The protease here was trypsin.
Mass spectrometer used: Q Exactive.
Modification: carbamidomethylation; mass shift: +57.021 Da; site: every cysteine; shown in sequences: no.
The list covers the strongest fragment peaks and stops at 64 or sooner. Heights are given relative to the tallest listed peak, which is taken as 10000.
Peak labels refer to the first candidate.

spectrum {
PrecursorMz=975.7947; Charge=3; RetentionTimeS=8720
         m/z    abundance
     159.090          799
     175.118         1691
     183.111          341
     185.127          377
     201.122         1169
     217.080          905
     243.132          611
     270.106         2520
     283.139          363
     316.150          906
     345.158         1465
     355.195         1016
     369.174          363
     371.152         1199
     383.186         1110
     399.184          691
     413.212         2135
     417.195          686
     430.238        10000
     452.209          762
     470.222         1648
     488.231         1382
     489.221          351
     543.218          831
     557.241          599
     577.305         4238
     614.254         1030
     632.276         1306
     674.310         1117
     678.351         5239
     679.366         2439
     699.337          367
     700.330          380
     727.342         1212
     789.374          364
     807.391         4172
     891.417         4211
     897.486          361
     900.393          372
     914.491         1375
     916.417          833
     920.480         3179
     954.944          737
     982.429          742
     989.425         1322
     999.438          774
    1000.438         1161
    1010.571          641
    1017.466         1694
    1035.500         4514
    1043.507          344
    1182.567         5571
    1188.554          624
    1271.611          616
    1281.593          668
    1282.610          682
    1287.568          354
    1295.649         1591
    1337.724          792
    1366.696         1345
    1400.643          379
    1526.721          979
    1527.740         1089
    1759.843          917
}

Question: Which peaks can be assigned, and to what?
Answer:
  175.12 y1 +R
  430.24 y4 +PGT
  577.31 y5 +F
  678.35 y6 +T
  807.39 y7 +E
  920.48 y8 +L
  1035.50 y9 +D
  1182.57 y10 +F
  1295.65 y11 +L
  1366.70 y12 +A
  1526.72 y13 +C
  954.94 y17^2
  217.08 b2 +TD
  316.15 b3 +V
  417.20 b4 +T
  488.23 b5 +A
  674.31 b6 +W
  916.42 b9 +NGA
  1017.47 b10 +T
  413.21 y4-NH3
  789.37 y7-H2O
  399.18 b4-H2O
  470.22 b5-H2O
  999.44 b10-H2O
  1000.44 b10-NH3
  183.11 int VT-H2O
  185.13 int AL
  201.12 int VT
  243.13 int LE
  270.11 int PGD
  345.16 int ICA
  371.15 int TPGD
  543.22 int PGDIC
  614.25 int PGDICA
  159.09 imm(W)

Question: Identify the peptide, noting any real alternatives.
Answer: TDVTAWNGATPGDICALFDLETFPGTR
Assignment confidence: secure, 99%
Other candidates: -

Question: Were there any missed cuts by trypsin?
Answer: Zero.

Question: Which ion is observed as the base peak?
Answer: For m/z 430.238, the assignment is y4: the last 4 residues (PGTR), charge 1+.

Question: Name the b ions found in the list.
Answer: b2, b3, b4, b5, b6, b9 and b10.